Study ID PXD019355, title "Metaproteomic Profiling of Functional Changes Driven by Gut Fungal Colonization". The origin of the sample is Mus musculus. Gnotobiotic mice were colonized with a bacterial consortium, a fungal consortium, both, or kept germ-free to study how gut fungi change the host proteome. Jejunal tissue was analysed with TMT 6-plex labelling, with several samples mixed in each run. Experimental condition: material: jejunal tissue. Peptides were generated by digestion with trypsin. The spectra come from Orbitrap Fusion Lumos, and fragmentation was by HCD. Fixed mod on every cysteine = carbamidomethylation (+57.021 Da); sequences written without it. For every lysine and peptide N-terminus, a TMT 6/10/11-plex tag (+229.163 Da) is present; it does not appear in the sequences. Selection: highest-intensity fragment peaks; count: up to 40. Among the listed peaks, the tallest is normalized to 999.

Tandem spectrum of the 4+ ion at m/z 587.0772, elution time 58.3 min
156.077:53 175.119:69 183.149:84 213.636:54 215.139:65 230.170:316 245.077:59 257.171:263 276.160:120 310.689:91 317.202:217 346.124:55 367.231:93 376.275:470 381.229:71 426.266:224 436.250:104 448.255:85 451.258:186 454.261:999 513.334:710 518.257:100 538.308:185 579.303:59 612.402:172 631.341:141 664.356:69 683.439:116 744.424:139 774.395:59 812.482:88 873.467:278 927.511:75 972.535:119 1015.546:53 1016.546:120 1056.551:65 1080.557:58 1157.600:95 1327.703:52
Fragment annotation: y1 +K = 376.275, y2 +H = 513.334, y2^2 = 257.171, y3 +V = 612.402, y4 +A = 683.439, y5 +E = 812.482, y6 +D = 927.511, y7 +E = 1056.551, y8 +T = 1157.600, y8^2 = 579.303, y10 +GL = 1327.703, y10^2 = 664.356, b1 +S = 317.202, b2 +H = 454.261, b3^2 +P = 276.160, b5^2 +PI = 381.229, b9^2 = 538.308, b2-H2O = 436.250, b7-H2O^2 = 451.258, a2 = 426.266, internal-LT = 215.139, internal-ED = 245.077, internal-TED = 346.124, cleaved tag = 230.170
Candidates:
1. SHPPIGTVGLTEDEAVHK	99%
Modified residues: only the fixed ones; Monoisotopic mass: 2344.2793 Da; Explained intensity: 75%; Bonds covered: 14 of 17; From protein: Glutathione reductase, mitochondrial (Gsr, P47791); Residues: 395-412; Precursor neutral mass: 2344.280 Da; Termini: one end was not made by the enzyme; Residues the ladder does not order: P4-I5, G6-V8